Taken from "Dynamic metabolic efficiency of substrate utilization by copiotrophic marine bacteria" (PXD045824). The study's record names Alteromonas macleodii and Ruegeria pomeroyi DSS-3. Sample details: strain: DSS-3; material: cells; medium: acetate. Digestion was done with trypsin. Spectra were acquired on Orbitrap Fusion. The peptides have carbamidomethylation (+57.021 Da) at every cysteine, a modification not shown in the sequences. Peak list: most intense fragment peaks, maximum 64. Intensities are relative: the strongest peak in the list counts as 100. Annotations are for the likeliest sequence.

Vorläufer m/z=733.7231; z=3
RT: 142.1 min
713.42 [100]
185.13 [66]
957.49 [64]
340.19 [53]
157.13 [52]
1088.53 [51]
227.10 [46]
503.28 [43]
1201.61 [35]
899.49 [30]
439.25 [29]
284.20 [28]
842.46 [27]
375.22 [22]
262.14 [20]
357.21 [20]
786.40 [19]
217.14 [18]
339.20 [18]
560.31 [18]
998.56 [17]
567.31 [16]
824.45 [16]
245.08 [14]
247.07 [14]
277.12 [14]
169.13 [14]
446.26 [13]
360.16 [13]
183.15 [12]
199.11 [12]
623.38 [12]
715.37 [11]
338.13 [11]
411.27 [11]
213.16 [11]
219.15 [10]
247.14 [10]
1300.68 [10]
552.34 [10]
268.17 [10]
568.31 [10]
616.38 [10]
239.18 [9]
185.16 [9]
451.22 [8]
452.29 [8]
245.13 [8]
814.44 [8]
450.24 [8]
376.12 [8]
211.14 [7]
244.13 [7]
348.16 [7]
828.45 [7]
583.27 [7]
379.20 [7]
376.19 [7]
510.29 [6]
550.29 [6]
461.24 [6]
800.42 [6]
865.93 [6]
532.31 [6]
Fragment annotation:
- a2+, 157.13
- int(PL-CO), 183.15
- b2+, 185.13
- int(LV-CO), 185.16
- int(EP-CO), 199.11
- int(PL), 211.14
- int(LV), 213.16
- int(LM-CO), 217.14
- int(VF-CO), 219.15
- int(EP), 227.10
- y2-H2O+, 244.13
- int(DE), 245.08
- int(LM), 245.13
- int(MD), 247.07
- int(VF), 247.14
- y2+, 262.14
- int(PLG), 268.17
- int(FE), 277.12
- b3+, 284.20
- int(PLGA), 339.20
- int(PEL), 340.19
- y7++, 357.21
- int(LMD), 360.16
- y3+, 375.22
- int(MDE), 376.12
- int(VFE), 376.19
- int(PELV), 439.25
- y4+, 446.26
- int(PLGAL), 452.29
- y5+, 503.28
- a5+, 532.31
- int(PELVL), 552.34
- b5+, 560.31
- int(PLGALD), 567.31
- y7+, 713.42
- b7+, 786.40
- y8-H2O+, 824.45
- y8+, 842.46
- b8+, 899.49
- y9+, 957.49
- b9+, 998.56
- y10+, 1088.53
- y11+, 1201.61
- y12+, 1300.68
Best match: ALVFEPELVLMDEPLGALDK [confident, 99%]
Modifications: none | Elemental formula: C101H163N21O31S | Precursor error: -3.2 ppm | Intensity explained: 86% | Bonds covered: 14 of 19 | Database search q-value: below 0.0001 | Protein match: Spermidine/putrescine import ATP-binding protein PotA (potA, Q5LMU0) | Residues: 161-180 | Protein's organism: Ruegeria pomeroyi | Measured neutral mass: 2198.147 Da